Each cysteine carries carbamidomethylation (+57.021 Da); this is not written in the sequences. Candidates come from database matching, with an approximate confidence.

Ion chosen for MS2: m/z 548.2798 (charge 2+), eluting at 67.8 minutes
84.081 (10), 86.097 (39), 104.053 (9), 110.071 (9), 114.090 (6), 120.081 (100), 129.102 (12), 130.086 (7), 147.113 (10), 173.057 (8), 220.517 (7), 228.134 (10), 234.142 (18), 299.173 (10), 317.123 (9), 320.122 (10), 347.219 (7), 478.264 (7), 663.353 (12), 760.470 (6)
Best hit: DGFLNAMISK
Estimated probability: 99%
Close rivals: n/a
Modifications: none | Chemical formula: C48H78N12O15S | Monoisotopic mass: 1094.5430 Da | Bonds covered: 6 of 9 | Protein match: Cell shape-determining protein (SP_1548, A0A0H2UR15) | Protein positions: 317-326 | Measured neutral mass: 1094.545 Da
Identified fragments: 120.08 is Imm-F | 86.10 is Imm-L/I | 234.14 is y2 | 663.35 is y6 | 129.10 is y1-H2O | 299.17 is int(LNA) | 147.11 is y1 | 320.12 is b3 | 84.08 is Imm-K-NH3 | 228.13 is int(LN) | 104.05 is Imm-M | 173.06 is b2 | 130.09 is y1-NH3 | 478.26 is y4

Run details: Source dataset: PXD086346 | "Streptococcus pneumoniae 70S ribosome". The origin of the sample is Streptococcus pneumoniae TIGR4. enzyme=trypsin. Instrument of acquisition: Q Exactive HF.